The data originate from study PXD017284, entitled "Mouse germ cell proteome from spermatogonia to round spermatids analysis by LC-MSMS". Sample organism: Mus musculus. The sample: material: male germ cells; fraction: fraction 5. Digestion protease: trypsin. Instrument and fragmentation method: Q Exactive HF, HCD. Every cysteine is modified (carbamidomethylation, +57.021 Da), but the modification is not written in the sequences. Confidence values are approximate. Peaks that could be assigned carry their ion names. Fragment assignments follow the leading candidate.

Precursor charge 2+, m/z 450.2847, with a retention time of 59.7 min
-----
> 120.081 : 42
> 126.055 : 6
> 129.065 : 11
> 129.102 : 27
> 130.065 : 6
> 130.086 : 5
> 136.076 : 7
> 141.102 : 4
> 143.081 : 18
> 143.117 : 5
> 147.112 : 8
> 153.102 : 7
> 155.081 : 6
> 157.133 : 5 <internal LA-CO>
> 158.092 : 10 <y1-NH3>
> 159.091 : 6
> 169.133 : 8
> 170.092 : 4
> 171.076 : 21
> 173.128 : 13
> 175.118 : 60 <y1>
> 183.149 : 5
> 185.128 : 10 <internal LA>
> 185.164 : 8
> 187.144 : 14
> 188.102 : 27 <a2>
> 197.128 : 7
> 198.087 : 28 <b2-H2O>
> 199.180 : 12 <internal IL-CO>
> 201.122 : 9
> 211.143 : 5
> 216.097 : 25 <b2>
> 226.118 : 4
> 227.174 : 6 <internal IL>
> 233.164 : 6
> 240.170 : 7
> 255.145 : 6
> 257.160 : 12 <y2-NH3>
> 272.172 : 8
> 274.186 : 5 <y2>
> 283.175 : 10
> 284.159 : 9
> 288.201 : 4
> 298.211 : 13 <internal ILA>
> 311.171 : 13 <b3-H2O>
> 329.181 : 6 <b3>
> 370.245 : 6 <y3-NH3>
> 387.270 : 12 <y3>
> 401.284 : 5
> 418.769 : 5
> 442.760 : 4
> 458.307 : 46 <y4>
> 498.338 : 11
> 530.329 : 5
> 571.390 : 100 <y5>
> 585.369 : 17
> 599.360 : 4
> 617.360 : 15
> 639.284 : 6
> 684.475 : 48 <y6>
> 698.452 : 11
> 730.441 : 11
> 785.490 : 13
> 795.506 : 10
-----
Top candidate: NTILALVR
Confidence: confident
Formula: C40H74N12O11
Calculated mass: 898.5600 Da
Error: -5.7 ppm
Backbone bonds with an ion: 6 of 7
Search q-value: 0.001
Precursor neutral mass: 898.555 Da